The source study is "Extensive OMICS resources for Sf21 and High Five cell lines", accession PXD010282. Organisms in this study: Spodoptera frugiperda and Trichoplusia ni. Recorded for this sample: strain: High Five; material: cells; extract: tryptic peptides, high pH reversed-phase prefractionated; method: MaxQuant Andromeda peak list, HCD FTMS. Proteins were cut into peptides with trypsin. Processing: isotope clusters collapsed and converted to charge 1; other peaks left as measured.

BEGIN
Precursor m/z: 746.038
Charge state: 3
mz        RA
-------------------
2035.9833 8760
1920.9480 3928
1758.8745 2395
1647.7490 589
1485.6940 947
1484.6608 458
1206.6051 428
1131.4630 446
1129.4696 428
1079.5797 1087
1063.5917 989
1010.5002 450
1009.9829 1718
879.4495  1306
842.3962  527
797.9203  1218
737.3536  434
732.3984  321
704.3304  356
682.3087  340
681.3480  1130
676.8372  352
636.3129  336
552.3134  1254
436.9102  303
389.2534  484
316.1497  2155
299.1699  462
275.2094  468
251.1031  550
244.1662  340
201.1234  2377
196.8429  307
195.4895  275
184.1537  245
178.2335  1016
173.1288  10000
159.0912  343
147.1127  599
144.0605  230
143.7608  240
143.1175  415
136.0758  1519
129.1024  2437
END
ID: SLDYYMLRN(+0.98)GDLLEYNKK
Conf.: 95%
Molecular formula: C100H154N24O32S | Matched intensity: 74% | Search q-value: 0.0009 | Measured neutral mass: 2235.092 Da | Order taken from the database: S1-L2, L7-N9, G10-L13
Labelled peaks:
mz,ion
173.13,a2
2035.98,y16
1920.95,y15
129.10,y1-H2O
201.12,b2
316.15,b3
1009.98,y16-NH3++
136.08,imm. Y
879.45,y14++
552.31,y4
797.92,y13++
681.35,y5
1079.58,y9
147.11,y1
389.25,y3
275.21,y2
732.40,y12++